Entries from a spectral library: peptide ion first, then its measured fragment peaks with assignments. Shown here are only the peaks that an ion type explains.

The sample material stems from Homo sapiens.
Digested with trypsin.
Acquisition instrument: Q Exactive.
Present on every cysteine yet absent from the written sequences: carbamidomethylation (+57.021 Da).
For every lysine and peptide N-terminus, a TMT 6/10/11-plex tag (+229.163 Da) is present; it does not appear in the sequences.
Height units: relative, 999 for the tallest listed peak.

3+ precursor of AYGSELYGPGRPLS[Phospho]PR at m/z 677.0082
112.086 154 immonium R-NH3
136.075 786 immonium Y
155.081 75 internal-GP
158.092 124 y1-NH3
175.118 585 y1
230.169 762 cleaved tag
254.160 68 y2-H2O
255.144 215 y2-NH3
272.170 999 y2
273.211 201 a1
301.206 261 b1
341.191 60 y3-H3PO4
464.269 128 b2
521.288 122 b3
551.327 401 y5-H3PO4
580.328 75 a4
590.309 76 b4-H2O
597.838 94 y11-H3PO4 2+
608.321 232 b4
644.346 636 prec-H3PO4 3+
690.856 142 b11 2+
709.369 232 a5
737.363 878 b5
815.916 64 y15-H3PO4 2+
822.451 77 a6
830.433 159 b14-H3PO4 2+
850.447 357 b6
1013.510 114 b7
1070.529 107 b8
Probability correct: 0.99

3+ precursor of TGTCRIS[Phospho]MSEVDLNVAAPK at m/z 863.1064
141.102 52 internal-AP-CO
169.097 65 internal-AP
186.123 35 internal-NV-CO
214.119 42 internal-NV
230.170 694 cleaved tag
331.217 48 b1
376.275 438 y1
403.212 132 b5 2+
473.328 999 y2
489.286 41 b3
494.265 190 b7-H3PO4 2+
544.365 216 y3
559.784 63 b8-H3PO4 2+
603.301 38 b9-H3PO4 2+
615.401 247 y4
667.823 162 b10-H3PO4 2+
714.470 52 y5
717.357 43 b11-H3PO4 2+
774.869 503 b12-H3PO4 2+
788.393 52 b5-NH3
828.514 53 y6
831.409 43 b13-H3PO4 2+
831.911 59 b13-H3PO4 2+ isotope
888.433 157 b14-H3PO4 2+
888.933 229 b14-H3PO4 2+ isotope
937.970 43 b15-H3PO4 2+
941.599 48 y7
1548.730 46 b12-H3PO4
Probability correct: 0.98

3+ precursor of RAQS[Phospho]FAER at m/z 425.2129
112.087 352 immonium R-NH3
120.081 359 immonium F
158.092 260 y1-NH3
175.119 998 y1
193.639 303 b1 2+
229.157 118 b2 2+
230.170 999 cleaved tag
293.187 111 b3 2+
304.161 169 y2
327.698 206 b4-H3PO4 2+
358.172 77 y3-NH3
375.198 512 y3
392.553 373 prec-H3PO4 3+
401.231 145 b5-H3PO4 2+
436.748 74 b6-H3PO4 2+
440.281 246 b2-NH3
457.308 226 b2
522.266 222 y4
568.340 130 b3-NH3
591.287 243 y5-H3PO4
Probability correct: 0.99